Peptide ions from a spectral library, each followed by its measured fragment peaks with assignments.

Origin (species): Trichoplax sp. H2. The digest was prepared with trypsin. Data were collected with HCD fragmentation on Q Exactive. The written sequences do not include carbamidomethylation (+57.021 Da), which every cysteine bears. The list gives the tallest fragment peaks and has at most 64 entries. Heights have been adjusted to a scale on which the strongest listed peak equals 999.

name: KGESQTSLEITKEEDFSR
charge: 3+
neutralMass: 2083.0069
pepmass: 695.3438
MZ: [159.075, 173.129, 175.119, 186.124, 201.124, 210.123, 212.138, 215.138, 217.941, 230.149, 243.132, 256.129, 262.149, 308.998, 341.663, 353.181, 409.220, 410.468, 432.910, 455.716, 506.240, 524.244, 562.780, 653.289, 689.337, 689.667, 718.340, 782.330, 831.423, 838.894, 885.442, 885.928, 910.421, 959.477, 960.456, 978.458, 1011.472, 1036.481, 1073.542, 1135.545, 1174.585, 1703.169]
intensity: [64, 85, 80, 95, 58, 50, 68, 67, 54, 229, 53, 112, 66, 52, 88, 56, 524, 52, 56, 75, 288, 104, 114, 307, 103, 510, 99, 999, 317, 66, 91, 83, 261, 259, 655, 258, 538, 66, 289, 95, 88, 62]
label: [null, "int. SL-CO", "y1", "b2", "int. SL", null, "int. TK-H2O", "int. IT", null, "int. TK", "int. LE", null, "y2", null, null, null, "y3", null, null, "y7++", "y8++", "y4", "y9++", "y5", "p-H2O+++", "p-NH3+++", "b7", "y6", "b8", null, "y15++", null, "y7", null, "b9", "y17++", "y8", null, "b10", null, "b11", null]
How sure: very strong

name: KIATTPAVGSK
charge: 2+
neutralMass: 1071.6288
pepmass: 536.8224
MZ: [84.076, 84.081, 84.086, 84.087, 86.097, 87.056, 92.385, 96.758, 101.108, 110.072, 129.102, 130.086, 136.076, 147.113, 149.046, 155.118, 169.134, 175.119, 180.102, 185.128, 187.145, 197.165, 214.191, 215.139, 224.175, 225.161, 234.145, 242.186, 249.160, 268.164, 281.051, 291.167, 299.061, 313.223, 369.217, 386.177, 390.234, 415.037, 426.247, 527.815, 528.312, 528.742, 540.313, 558.325, 648.274, 659.370, 705.299, 760.422, 813.440, 831.456, 857.413, 944.538]
intensity: [13, 650, 11, 12, 176, 11, 11, 28, 88, 29, 999, 54, 50, 67, 20, 44, 24, 32, 30, 11, 67, 117, 13, 11, 43, 36, 30, 35, 28, 28, 37, 59, 79, 27, 16, 27, 39, 15, 159, 15, 40, 15, 11, 147, 82, 43, 17, 74, 14, 243, 10, 83]
label: [null, "imm K-NH3", null, null, "imm L/I", null, null, null, "a1", null, "y1-H2O", "y1-NH3", null, "y1", null, null, null, null, null, null, null, null, "a2", null, "b2-H2O", "b2-NH3", "y2", "b2", "b5-H2O++", "int. PAV", null, "y3", null, "b3", null, null, "y4", null, null, "p-H2O++", "p-NH3++", null, "y6-H2O", "y6", null, "y7", null, "y8", "y9-H2O", "y9", null, "y10"]
How sure: very strong

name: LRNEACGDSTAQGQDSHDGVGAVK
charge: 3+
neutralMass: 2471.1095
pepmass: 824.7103
MZ: [204.088, 246.181, 372.674, 374.239, 435.225, 435.405, 448.322, 458.702, 465.007, 513.280, 530.329, 535.231, 543.729, 557.248, 579.253, 584.315, 585.286, 585.782, 640.797, 645.359, 649.315, 684.823, 744.346, 757.540, 778.872, 779.379, 782.414, 809.694, 813.367, 818.714, 819.036, 869.445, 872.132, 916.391, 971.902, 972.376, 972.890, 984.475, 985.457, 1003.432, 1036.436, 1078.457, 1104.468, 1113.974, 1164.022, 1169.551, 1175.514, 1280.595, 1303.573]
intensity: [106, 545, 127, 594, 413, 106, 102, 454, 105, 99, 875, 227, 149, 96, 222, 418, 271, 483, 491, 479, 152, 215, 156, 117, 168, 180, 161, 136, 231, 266, 999, 246, 112, 863, 190, 151, 131, 534, 173, 153, 147, 168, 157, 572, 201, 756, 507, 405, 443]
label: [null, "y2", "b6++", "y4", "y9++", null, null, "b8++", null, "b4", "y6", null, "b10-H2O++", null, "b11-H2O++", "b5", "y12++", null, "y13-NH3++", "y7", "y13++", "y14++", "b6", null, "y16++", "y16++ isotope", "y8", null, null, "p-H2O+++", "p-NH3+++", "y9", null, "b8", "b18++", null, null, "y10", null, "b9", "y21-NH3++", "b21++", "b10", "b22++", null, "y12", "b11", "y13-NH3", "b12"]
How sure: very strong